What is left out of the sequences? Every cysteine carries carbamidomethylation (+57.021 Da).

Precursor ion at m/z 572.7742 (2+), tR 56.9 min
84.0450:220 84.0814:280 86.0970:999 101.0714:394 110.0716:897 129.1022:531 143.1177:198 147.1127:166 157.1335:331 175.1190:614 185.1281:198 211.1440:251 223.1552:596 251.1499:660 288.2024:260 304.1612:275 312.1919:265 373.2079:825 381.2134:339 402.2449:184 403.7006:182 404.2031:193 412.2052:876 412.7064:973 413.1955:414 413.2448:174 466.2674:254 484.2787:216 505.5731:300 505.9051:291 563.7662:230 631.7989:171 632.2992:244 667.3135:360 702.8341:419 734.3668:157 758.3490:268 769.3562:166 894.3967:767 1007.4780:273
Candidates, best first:
* HLCSLTEER | 0.99
Elemental formula: C46H77N15O17S; Theoretical neutral mass: 1143.5343 Da; Precursor mass error: -0.4 ppm; Explained intensity: 37%; Precursor neutral mass: 1143.534 Da; Stretches of unproven order: S4-E7
Fragment matches: 84.0450 -> imm E-H2O | 86.0970 -> imm L/I | 110.0716 -> imm H | 175.1190 -> y1 | 223.1552 -> a2 | 251.1499 -> b2 | 304.1612 -> y2 | 563.7662 -> precursor-H2O++ | 734.3668 -> y6 | 894.3967 -> y7 | 1007.4780 -> y8

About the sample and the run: Recorded for this sample: organism: Synechococcus; treatment: uninfected. The peptides come from proteins digested with trypsin. The measurements used Q Exactive as the mass spectrometer and HCD for fragmentation.